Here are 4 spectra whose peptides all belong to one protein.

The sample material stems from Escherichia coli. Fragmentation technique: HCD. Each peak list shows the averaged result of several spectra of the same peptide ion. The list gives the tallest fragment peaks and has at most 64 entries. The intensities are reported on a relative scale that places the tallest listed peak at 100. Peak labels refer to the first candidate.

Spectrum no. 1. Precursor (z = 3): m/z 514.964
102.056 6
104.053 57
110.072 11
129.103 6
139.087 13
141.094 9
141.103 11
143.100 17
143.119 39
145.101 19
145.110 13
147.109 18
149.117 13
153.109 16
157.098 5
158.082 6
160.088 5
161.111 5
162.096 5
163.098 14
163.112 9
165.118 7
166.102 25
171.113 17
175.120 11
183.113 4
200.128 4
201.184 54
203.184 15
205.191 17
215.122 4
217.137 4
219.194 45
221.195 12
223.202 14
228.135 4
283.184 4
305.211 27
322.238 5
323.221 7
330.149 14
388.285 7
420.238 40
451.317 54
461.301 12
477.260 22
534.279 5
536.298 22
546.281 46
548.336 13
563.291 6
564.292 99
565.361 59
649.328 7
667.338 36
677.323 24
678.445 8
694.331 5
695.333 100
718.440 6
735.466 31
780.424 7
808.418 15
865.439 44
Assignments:
451.317 y1
565.361 y2
283.184 y2²⁺
678.445 y3
735.466 y4
420.238 b1
477.260 b2
564.292 b3
695.333 b4
808.418 b5
865.439 b6
548.336 y2-NH3
718.440 y4-NH3
546.281 b3-H2O
677.323 b4-H2O
536.298 a3
667.338 a4
780.424 a5
143.119 internal-IG-CO
171.113 internal-IG
228.135 internal-LN
104.053 M immonium
305.211 intact tag
Sequence: [+304.2054]-DGSMIGLNK[+304.2054]
Certainty: 0.99

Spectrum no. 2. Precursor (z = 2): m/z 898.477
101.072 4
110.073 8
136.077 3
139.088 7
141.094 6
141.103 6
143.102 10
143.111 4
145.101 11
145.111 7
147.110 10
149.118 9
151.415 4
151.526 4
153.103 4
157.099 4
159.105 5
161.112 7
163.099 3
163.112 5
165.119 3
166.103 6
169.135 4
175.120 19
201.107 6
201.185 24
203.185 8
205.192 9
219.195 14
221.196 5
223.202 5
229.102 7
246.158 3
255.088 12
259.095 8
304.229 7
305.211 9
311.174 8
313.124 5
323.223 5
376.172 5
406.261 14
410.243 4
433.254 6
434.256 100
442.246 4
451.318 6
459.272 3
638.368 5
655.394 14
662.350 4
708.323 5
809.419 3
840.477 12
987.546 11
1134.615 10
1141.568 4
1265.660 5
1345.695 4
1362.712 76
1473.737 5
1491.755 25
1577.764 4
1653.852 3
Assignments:
175.120 y1
246.158 y2
459.272 y4
655.394 y6
840.477 y8
987.546 y9
1134.615 y10
1265.660 y11
1362.712 y12
434.256 b1
662.350 b3
809.419 b4
1141.568 b7
442.246 y4-NH3
638.368 y6-NH3
1345.695 y12-NH3
406.261 a1
201.107 internal-PM-CO
229.102 internal-PM
311.174 internal-PVN
376.172 internal-PMF
410.243 internal-PVNV
708.323 internal-PMFFGQ
101.072 Q immonium
305.211 intact tag
Sequence: [+304.2054]-EPMFFGQPVNVAR
Certainty: 0.99

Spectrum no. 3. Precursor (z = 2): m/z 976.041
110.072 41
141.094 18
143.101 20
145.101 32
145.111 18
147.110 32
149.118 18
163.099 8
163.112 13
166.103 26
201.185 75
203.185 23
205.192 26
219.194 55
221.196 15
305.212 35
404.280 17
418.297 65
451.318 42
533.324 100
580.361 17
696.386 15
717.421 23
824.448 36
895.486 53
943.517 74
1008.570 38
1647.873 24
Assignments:
451.318 y1
580.361 y2
717.421 y3
943.517 y5
418.297 b1
533.324 b2
696.386 b3
824.448 b4
895.486 b5
1008.570 b6
110.072 H immonium
305.212 intact tag
Sequence: [+304.2054]-IDYQALPEHEK[+304.2054]
Certainty: 0.99

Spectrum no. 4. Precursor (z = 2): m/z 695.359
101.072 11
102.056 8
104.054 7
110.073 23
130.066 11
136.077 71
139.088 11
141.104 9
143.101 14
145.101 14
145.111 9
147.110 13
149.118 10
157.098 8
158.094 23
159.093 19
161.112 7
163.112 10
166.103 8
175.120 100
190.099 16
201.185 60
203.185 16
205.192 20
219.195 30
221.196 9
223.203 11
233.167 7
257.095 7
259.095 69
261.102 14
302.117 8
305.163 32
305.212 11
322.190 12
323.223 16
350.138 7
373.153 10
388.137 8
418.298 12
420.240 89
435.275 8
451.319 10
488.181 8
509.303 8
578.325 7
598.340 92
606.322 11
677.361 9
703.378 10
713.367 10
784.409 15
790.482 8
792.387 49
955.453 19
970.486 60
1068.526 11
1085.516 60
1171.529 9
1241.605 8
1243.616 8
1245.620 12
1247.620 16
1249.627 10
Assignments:
175.120 y1
322.190 y2
435.275 y3
598.340 y4
713.367 y5
784.409 y6
970.486 y7
420.240 b1
606.322 b2
677.361 b3
792.387 b4
955.453 b5
158.094 y1-NH3
305.163 y2-NH3
578.325 a2
350.138 internal-ADY
373.153 internal-WAD
136.077 Y immonium
159.093 W immonium
305.212 intact tag
Sequence: [+304.2054]-DWADYLFR
Certainty: 0.99

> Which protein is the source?
Ribonucleoside-diphosphate reductase 1 subunit beta (nrdB, P69924).

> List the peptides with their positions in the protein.
EPMFFGQPVNVAR (16-28), IDYQALPEHEK (61-71), DWADYLFR (286-293), DGSMIGLNK (294-302).

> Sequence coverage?
The covered part amounts to 41 of 376 residues (11%).